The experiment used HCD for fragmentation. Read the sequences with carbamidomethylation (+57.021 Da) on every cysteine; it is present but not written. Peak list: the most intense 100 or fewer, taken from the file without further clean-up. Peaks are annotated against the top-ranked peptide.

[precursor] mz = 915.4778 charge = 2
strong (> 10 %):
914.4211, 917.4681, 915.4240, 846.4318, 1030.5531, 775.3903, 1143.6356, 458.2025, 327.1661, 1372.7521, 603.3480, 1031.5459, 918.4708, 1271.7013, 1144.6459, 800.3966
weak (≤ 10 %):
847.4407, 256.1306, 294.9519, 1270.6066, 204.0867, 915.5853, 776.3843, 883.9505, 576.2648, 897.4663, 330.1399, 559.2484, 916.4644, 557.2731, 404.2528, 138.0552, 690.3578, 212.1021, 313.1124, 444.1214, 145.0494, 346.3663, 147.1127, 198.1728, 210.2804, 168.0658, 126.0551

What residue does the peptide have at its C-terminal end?
Lysine, K.

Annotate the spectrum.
[(147.1127, "y1"), (404.2528, "y4"), (603.3480, "y6"), (775.3903, "y8"), (846.4318, "y9"), (917.4681, "y10"), (1030.5531, "y11"), (1143.6356, "y12"), (1271.7013, "y13"), (1372.7521, "y14"), (330.1399, "b3"), (458.2025, "b4"), (559.2484, "b5"), (800.3966, "b7"), (313.1124, "b3-NH3"), (847.4407, "y9+i"), (918.4708, "y10+i"), (1144.6459, "y12+i")]

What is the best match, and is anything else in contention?
  NSQQTQLLAAGDAQGTVK [99%]

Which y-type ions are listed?
y1, y4, y6, y8, y9, y10, y11, y12, y13 and y14.

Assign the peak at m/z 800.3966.
The peak at m/z 800.3966 comes from b7, that is, the first 7 residues (NSQQTQL), charge 1+.

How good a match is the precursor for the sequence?
The theoretical m/z is 915.4712, which gives an error of +7.2 ppm.

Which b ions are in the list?
b3, b4, b5 and b7.